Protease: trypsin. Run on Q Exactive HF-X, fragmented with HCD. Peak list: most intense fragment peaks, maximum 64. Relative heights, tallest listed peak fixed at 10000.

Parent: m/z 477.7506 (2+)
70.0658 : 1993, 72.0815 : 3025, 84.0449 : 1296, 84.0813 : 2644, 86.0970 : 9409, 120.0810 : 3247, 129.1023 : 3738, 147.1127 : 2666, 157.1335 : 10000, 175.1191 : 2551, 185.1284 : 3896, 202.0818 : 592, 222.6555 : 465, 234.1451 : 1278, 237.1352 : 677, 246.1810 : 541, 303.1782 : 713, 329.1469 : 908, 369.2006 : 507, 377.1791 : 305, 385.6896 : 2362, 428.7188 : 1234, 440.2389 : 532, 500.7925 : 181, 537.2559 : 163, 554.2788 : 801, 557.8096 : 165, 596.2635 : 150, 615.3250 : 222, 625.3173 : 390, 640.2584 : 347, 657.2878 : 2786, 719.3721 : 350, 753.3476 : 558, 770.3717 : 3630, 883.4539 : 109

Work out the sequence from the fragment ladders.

The precursor ion (m/z 477.7506, charge 2+) has a neutral mass of 953.487 Da.

y series, reading in from the C-terminus, initial value water plus a proton (19.018):
y1 175.1191: +156.1013 = R
y2 303.1782: +128.0591 = Q
y3 440.2389: +137.0607 = H
y4 554.2788: +114.0399 = N
y5 657.2878: +103.0090 = C
y6 770.3717: +113.0839 = L/I
y7 883.4539: +113.0822 = L/I
End of the y ladder to MH+: 71.04 = A

The matched sequence, AILCNHQR, has a theoretical mass of 953.487 Da. Note that the steps do not separate L from I.

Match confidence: secure, 99%
Identified fragments: 175.1191 is y1, 303.1782 is y2, 440.2389 is y3, 554.2788 is y4, 657.2878 is y5, 329.1469 is y5++, 770.3717 is y6, 385.6896 is y6++, 883.4539 is y7, 185.1284 is b2, 537.2559 is y4-NH3, 640.2584 is y5-NH3, 753.3476 is y6-NH3, 377.1791 is y6-NH3++, 157.1335 is a2, 84.0449 is Q-NH3 immonium, 86.0970 is L/I immonium